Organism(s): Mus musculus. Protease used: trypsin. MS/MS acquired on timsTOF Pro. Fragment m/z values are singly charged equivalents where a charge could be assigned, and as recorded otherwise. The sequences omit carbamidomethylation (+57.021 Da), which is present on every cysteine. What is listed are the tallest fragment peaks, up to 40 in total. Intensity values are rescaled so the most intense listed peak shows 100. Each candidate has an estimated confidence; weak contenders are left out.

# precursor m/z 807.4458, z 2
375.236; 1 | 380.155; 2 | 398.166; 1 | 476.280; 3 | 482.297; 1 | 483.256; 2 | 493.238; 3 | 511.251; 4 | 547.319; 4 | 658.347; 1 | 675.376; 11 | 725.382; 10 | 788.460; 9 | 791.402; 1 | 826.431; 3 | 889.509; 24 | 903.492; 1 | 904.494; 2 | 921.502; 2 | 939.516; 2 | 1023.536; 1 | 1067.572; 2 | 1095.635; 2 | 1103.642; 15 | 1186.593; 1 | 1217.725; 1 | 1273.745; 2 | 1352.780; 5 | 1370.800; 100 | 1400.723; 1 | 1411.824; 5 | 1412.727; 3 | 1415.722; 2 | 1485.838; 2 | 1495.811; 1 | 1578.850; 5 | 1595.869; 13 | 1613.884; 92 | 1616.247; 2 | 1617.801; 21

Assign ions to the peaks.
375.236 (y_3); 476.280 (y_4); 547.319 (y_5); 675.376 (y_6); 788.460 (y_7); 889.509 (y_8); 1103.642 (y_9); 1273.745 (y_11); 1370.800 (y_12); 398.166 (b_4); 511.251 (b_5); 725.382 (b_6); 826.431 (b_7); 939.516 (b_8); 1067.572 (b_9); 658.347 (y_6-NH3); 1352.780 (y_12-H2O); 380.155 (b_4-H2O); 493.238 (b_5-H2O); 921.502 (b_8-H2O); 483.256 (a_5); 1613.884 (precursor); 482.297 (int(PGLK[+86.0368]))

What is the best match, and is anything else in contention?
ENPGLK[+86.0368]TIQATLSR (0.90)

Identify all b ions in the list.
b4, b5, b6, b7, b8 and b9.

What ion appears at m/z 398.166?
The peak at m/z 398.166 is b_4: the first 4 residues (ENPG), charge 1+.

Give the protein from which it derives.
Peroxisomal sarcosine oxidase (Pipox, Q9D826), residues 99 to 112.